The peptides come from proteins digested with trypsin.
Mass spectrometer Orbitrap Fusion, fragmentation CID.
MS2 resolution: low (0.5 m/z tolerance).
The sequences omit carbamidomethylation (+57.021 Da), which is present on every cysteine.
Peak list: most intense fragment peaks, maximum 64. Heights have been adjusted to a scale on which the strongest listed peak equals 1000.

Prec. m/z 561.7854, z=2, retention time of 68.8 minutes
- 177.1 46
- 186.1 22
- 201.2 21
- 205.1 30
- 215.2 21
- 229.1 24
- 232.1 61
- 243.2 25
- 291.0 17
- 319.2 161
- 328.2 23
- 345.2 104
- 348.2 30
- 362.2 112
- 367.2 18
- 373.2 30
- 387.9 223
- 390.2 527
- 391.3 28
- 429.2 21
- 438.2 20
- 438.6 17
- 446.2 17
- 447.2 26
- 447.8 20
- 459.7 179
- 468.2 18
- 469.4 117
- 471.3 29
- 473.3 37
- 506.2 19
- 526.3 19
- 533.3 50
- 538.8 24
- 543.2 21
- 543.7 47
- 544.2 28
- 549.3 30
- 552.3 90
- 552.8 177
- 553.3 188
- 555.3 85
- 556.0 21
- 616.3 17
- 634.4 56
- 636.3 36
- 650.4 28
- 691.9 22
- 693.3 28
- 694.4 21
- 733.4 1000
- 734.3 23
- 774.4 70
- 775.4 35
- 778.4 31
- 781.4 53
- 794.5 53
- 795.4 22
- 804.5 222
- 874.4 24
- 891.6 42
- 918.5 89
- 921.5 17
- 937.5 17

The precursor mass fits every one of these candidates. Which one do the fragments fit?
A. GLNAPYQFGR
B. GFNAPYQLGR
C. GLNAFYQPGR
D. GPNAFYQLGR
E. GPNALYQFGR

B

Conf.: 99%
Peak labels:
232.1,y2
345.2,y3
473.3,y4
636.3,y5
733.4,y6
804.5,y7
918.5,y8
459.7,y8++
533.3,y9++
205.1,b2
319.2,b3
390.2,b4
650.4,b6
778.4,b7
891.6,b8
328.2,y3-NH3
373.2,b4-NH3
469.4,b5-H2O
874.4,b8-NH3
177.1,a2
362.2,a4
552.8,precursor-H2O++
391.3,b4 isotope
734.3,y6 isotope